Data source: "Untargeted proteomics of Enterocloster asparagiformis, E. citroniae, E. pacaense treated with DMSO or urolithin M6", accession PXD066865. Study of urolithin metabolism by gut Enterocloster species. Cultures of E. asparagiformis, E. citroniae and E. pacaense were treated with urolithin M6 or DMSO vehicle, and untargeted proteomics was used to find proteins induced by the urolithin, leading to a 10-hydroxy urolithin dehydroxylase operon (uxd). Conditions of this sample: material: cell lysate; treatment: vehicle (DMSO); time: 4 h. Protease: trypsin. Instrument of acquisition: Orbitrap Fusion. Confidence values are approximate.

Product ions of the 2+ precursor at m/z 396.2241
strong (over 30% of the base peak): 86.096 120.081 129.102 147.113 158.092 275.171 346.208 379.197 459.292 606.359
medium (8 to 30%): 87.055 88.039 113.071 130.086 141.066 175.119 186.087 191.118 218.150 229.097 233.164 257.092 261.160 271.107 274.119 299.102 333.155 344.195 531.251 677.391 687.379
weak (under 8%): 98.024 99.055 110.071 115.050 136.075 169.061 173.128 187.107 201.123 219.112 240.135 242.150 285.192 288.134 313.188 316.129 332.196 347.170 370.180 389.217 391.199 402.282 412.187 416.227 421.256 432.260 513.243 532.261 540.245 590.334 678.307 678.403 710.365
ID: NAFLAGAK
Certainty: very high
Modified residues: none
Theoretical neutral mass: 790.4337 Da
Precursor mass error: -0.1 ppm
Intensity explained: 68%
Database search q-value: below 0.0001
Stretches of unproven order: none
Ion assignments: 158.092 (a2), 346.208 (y4), 606.359 (y6), 459.292 (y5), 120.081 (immonium F), 275.171 (y3), 86.096 (immonium L/I), 129.102 (y1-H2O), 147.113 (y1), 186.087 (b2), 233.164 (int(FL-CO)), 677.391 (y7), 87.055 (a1), 333.155 (b3), 130.086 (y1-NH3), 218.150 (y2), 261.160 (int(FL)), 191.118 (int(AF-CO)), 316.129 (b3-NH3), 332.196 (int(AFL)), 242.150 (int(LAG)), 313.188 (int(LAGA)), 389.217 (int(FLAG)), 219.112 (int(AF)), 201.123 (y2-NH3), 169.061 (b2-NH3)